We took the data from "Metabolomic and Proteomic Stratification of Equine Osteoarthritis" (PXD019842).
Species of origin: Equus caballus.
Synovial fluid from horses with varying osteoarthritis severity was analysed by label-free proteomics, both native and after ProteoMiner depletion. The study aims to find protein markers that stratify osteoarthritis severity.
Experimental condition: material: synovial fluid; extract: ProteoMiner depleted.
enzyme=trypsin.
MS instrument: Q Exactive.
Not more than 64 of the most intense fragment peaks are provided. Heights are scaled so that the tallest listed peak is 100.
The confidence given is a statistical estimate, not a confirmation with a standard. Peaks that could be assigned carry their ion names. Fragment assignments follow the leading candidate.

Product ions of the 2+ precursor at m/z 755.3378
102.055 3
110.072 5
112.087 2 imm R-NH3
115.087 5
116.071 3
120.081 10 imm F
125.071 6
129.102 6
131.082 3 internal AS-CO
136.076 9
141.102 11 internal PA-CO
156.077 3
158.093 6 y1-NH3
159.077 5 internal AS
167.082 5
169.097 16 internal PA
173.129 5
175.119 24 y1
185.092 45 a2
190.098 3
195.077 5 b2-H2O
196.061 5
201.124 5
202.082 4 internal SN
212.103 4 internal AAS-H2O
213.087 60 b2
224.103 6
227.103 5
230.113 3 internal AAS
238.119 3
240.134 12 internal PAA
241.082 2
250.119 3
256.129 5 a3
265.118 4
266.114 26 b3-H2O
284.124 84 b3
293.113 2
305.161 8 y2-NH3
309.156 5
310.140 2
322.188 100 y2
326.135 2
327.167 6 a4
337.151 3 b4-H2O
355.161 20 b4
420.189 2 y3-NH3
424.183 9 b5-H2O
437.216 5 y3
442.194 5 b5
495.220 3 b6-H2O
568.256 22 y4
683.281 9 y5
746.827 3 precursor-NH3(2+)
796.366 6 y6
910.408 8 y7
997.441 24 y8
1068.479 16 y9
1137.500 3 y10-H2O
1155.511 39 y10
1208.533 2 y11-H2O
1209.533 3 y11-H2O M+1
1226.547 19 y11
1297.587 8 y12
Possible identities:
1. DPAASASNLDMDFR 0.99
Modified residues: none
Elemental formula: C62H96N18O24S
Explained intensity: 87%
Taxon: Equus caballus